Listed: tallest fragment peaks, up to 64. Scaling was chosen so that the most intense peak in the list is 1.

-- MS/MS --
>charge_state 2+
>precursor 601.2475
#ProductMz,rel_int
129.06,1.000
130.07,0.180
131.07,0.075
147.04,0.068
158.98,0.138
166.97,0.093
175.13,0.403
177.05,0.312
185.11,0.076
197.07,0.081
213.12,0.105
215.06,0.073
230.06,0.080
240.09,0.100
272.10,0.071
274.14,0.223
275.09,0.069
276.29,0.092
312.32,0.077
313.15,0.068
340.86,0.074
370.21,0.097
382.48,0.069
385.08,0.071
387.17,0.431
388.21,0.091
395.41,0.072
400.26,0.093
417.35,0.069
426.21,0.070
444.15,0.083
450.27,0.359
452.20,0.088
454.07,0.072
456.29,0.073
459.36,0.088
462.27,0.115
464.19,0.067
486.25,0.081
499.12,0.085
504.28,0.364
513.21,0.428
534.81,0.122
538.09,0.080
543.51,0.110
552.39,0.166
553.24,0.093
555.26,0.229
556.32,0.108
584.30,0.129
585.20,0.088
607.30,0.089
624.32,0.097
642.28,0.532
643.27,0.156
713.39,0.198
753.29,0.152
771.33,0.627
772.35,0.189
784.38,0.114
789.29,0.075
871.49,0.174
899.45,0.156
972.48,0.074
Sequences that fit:
  GFKEEGS(+79.97)PDR	0.99
Mods: phosphorylation on S7; Bond coverage: 4 of 9; Precursor neutral mass: 1200.480 Da; Order not shown by the fragments: G1-F2, K3-E4, E5-S7, P8-D9
Peak identities: 175.13 -> y1, 177.05 -> a2, 272.10 -> y2-H2O, 370.21 -> y3-NH3, 387.17 -> y3, 388.21 -> y3 M+1, 426.21 -> y7-H2O^2, 444.15 -> b4-H2O, 450.27 -> y8-H3PO4^2, 456.29 -> y4-H3PO4, 462.27 -> b4, 499.12 -> y8^2, 513.21 -> y5-H3PO4, 552.39 -> precursor-H3PO4^2, 642.28 -> y6-H3PO4, 643.27 -> y6-H3PO4 M+1, 771.33 -> y7-H3PO4, 772.35 -> y7-H3PO4 M+1, 899.45 -> y8-H3PO4

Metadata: Sample species: Mus musculus. The instrument was Orbitrap Fusion Lumos. The fragment scans are low resolution (about ±0.5 m/z).